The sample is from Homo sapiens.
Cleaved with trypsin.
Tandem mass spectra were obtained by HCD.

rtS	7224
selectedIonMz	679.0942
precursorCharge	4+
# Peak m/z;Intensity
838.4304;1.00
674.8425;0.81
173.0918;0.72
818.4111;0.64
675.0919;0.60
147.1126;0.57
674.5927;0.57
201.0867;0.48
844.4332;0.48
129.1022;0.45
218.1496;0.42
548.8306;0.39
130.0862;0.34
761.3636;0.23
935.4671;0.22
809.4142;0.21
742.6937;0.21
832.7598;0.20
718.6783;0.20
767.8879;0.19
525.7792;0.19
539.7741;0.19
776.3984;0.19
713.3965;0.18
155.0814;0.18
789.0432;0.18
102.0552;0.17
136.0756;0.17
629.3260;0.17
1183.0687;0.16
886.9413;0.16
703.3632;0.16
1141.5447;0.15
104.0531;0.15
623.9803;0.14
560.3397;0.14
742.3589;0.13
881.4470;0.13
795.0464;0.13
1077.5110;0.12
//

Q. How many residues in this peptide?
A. Residues: 25.

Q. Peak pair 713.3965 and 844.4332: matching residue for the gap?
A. Peak-to-peak difference 131.0367; matches methionine (M), residue mass 131.0405.

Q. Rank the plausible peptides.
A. AESVGRIMPHTEARIMNMEAGTLAK
Reliability: 0.99
Also possible: n/a

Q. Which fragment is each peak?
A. 102.0552: E immonium | 104.0531: M immonium | 129.1022: y1-H2O | 130.0862: y1-NH3 | 147.1126: y1 | 173.0918: a2 | 201.0867: b2 | 218.1496: y2 | 539.7741: b10 2+ | 560.3397: y6 | 623.9803: y17 3+ | 674.5927: precursor-H2O 4+ | 674.8425: precursor-NH3 4+ | 675.0919: precursor-NH3 4+ isotope | 703.3632: y13 2+ | 713.3965: b7 | 718.6783: b19 3+ | 742.3589: b20 3+ | 742.6937: b20 3+ isotope | 761.3636: b21 3+ | 767.8879: y14 2+ | 776.3984: y21 3+ | 795.0464: b22 3+ | 809.4142: y22 3+ | 818.4111: y15 2+ | 838.4304: y23 3+ | 844.4332: b8 | 881.4470: y24 3+ | 886.9413: y16 2+ | 935.4671: y17 2+ | 1077.5110: b19 2+ | 1141.5447: b21 2+ | 1183.0687: b22-H2O 2+

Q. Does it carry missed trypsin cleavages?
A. 2 in total, after R6 and R14.